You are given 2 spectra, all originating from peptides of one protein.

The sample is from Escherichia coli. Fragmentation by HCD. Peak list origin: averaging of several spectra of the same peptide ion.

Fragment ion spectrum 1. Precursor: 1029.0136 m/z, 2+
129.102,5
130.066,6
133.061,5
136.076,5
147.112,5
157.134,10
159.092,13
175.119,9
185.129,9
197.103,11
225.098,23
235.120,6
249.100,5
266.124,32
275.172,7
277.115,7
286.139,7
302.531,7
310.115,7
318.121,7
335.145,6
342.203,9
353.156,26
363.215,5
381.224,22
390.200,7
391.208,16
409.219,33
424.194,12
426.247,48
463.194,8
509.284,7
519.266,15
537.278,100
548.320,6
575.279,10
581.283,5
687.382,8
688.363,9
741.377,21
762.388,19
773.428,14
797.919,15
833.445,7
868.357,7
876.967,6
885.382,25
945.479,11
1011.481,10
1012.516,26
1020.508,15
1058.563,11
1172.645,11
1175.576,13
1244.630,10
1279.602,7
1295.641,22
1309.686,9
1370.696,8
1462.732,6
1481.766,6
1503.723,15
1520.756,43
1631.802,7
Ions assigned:
m/z 133.06: y1
m/z 277.12: y3
m/z 463.19: y4
m/z 885.38: y8
m/z 1295.64: y12
m/z 1520.76: y14
m/z 185.13: b2
m/z 409.22: b4
m/z 537.28: b5
m/z 762.39: b7
m/z 1172.65: b11
m/z 1309.69: b12
m/z 1481.77: b14
m/z 741.38: b14^2
m/z 797.92: b15^2
m/z 868.36: y8-NH3
m/z 1503.72: y14-NH3
m/z 1631.80: y15-NH3
m/z 391.21: b4-H2O
m/z 519.27: b5-H2O
m/z 157.13: a2
m/z 381.22: a4
m/z 509.28: a5
m/z 1020.51: precursor-NH3^2
m/z 197.10: SH-CO internal
m/z 225.10: SH internal
m/z 266.12: HQ internal
m/z 286.14: GDL internal
m/z 310.12: HGD internal
m/z 335.15: SHQ-H2O internal
m/z 353.16: SHQ internal
m/z 424.19: ASHQ internal
m/z 548.32: PSLLH internal
m/z 159.09: imm W
Call: LASHQPQPSLLHGDLWSGN, probability 99%

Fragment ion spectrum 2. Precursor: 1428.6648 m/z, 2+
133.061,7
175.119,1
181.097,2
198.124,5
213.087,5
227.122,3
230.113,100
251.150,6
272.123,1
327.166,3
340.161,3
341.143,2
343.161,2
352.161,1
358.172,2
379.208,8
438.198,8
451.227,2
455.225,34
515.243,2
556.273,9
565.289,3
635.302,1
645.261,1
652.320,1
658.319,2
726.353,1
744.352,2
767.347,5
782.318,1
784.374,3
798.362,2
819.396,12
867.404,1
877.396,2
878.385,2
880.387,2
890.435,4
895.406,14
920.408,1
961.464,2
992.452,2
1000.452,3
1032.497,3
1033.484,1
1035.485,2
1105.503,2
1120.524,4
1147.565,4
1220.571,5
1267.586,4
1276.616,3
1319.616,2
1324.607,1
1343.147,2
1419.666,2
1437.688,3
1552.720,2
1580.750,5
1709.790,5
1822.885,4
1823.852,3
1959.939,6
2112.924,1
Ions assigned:
m/z 133.06: y1
m/z 230.11: y2
m/z 358.17: y3
m/z 455.23: y4
m/z 556.27: y5
m/z 744.35: y7
m/z 251.15: b2
m/z 379.21: b3
m/z 565.29: b4
m/z 652.32: b5
m/z 767.35: b6
m/z 895.41: b7
m/z 992.45: b8
m/z 1120.52: b9
m/z 1267.59: b10
m/z 1324.61: b11
m/z 1437.69: b12
m/z 1552.72: b13
m/z 1000.45: b17^2
m/z 213.09: y2-NH3
m/z 340.16: y3-H2O
m/z 341.14: y3-NH3
m/z 438.20: y4-NH3
m/z 877.40: b7-H2O
m/z 878.39: b7-NH3
m/z 867.40: a7
m/z 327.17: TPQ internal
m/z 658.32: PQFGLD internal
Call: LHQWSDQPQFGLDFDNALSTTPQPN, probability 99%

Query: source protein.
Probable ketoamine kinase YniA (yniA, P77739).

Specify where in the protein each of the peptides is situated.
LHQWSDQPQFGLDFDNALSTTPQPN (113-137), LASHQPQPSLLHGDLWSGN (180-198).

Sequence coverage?
The sequence coverage is 44 of 286 residues, equal to 15%.